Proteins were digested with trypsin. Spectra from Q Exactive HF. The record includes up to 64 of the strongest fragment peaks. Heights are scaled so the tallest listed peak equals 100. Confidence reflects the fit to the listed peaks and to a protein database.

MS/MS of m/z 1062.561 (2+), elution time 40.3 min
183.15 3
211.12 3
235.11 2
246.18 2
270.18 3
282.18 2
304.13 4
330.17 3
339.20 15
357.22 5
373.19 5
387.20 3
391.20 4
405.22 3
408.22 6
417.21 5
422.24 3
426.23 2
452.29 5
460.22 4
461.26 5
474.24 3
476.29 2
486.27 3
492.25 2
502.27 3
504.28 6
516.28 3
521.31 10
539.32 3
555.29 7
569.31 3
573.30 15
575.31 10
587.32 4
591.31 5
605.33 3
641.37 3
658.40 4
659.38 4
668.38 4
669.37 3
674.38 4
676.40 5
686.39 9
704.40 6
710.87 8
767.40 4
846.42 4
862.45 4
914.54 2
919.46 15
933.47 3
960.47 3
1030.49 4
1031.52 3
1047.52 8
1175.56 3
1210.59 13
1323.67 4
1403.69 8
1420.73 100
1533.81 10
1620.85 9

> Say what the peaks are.
1420.73 y13
919.46 y9
339.20 b4-H2O
573.30 b6-H2O
1210.59 y11
1533.81 y14
575.31 y5
1620.85 y15
686.39 b7-H2O
710.87 y13²⁺
1047.52 y10
1403.69 y13-NH3
704.40 b7
504.28 b5
676.40 a7
357.22 b4
461.26 y4
591.31 b6
674.38 y6
767.40 y14²⁺
1030.49 y10-NH3
1323.67 y12
862.45 y8
486.27 b5-H2O
502.27 int PIYQ
270.18 b3
405.22 int IYQ
476.29 a5
246.18 y2
914.54 b9
235.11 int SF

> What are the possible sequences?
VGLSFSLPIYQGGMVNSQVK (prob. 99%)

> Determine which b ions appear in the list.
b3, b4, b5, b6, b7 and b9.